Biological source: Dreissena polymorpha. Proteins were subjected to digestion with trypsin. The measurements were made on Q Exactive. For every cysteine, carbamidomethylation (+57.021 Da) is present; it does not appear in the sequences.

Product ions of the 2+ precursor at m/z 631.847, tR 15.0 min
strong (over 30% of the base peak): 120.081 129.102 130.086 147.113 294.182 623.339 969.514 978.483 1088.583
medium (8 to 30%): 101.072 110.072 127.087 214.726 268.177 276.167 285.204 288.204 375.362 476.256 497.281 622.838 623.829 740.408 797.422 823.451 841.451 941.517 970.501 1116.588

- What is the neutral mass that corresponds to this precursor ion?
  The calculation (m/z − 1.00728) × 2 returns 1261.679 Da.

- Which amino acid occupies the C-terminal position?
  Lysine (K).

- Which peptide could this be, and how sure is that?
  #1 KRPDTAATQFK (prob. 99%)

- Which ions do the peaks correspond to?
  - imm. Q, 101.072
- imm. F, 120.081
- y1-H2O+, 129.102
- y1-NH3+, 130.086
- y1+, 147.113
- b2-NH3+, 268.177
- b2+, 285.204
- y2+, 294.182
- b9-H2O++, 476.256
- b4+, 497.281
- precursor-H2O++, 622.838
- precursor-NH3++, 623.339
- b7+, 740.408
- b8-H2O+, 823.451
- b8+, 841.451
- a9+, 941.517
- b9+, 969.514
- y9+, 978.483
- a10+, 1088.583
- b10+, 1116.588

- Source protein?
  Uncharacterized protein (DPMN_013757, A0A9D4S3Y4), residues 226 to 236.

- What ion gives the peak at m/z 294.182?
  The signal at m/z 294.182 corresponds to y2+, namely the last 2 residues (FK), charge 1+.

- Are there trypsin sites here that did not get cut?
  Count: 1. Location: after K1.